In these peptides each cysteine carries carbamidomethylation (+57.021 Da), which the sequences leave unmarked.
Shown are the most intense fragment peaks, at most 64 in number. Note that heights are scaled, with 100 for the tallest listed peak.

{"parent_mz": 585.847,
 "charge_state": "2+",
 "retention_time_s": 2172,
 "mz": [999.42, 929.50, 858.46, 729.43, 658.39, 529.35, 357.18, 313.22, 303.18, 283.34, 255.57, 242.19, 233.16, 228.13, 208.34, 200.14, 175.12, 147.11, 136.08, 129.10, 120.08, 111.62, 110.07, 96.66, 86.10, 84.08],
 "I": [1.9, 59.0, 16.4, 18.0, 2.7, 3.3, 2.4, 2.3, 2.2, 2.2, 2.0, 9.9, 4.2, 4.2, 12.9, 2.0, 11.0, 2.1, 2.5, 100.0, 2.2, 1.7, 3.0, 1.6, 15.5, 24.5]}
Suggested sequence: LKAEAELLQR, 0.99
Modifications: none
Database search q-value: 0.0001
Species: Felis catus
Measured neutral mass: 1169.679 Da
Assigned peaks: 84.08 (immonium K-NH3); 86.10 (immonium L/I); 175.12 (y1); 200.14 (internal KA); 242.19 (b2); 303.18 (y2); 313.22 (b3); 529.35 (y4); 658.39 (y5); 729.43 (y6); 858.46 (y7); 929.50 (y8)

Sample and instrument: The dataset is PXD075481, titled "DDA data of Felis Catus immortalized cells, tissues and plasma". The sample was prepared from Felis catus. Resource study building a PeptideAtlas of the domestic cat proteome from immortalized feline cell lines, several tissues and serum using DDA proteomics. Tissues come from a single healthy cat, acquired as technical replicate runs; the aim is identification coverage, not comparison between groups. Experimental condition: material: brain tissue; health: healthy. Proteolysis: trypsin. Recorded with HCD fragmentation (instrument: Q Exactive HF).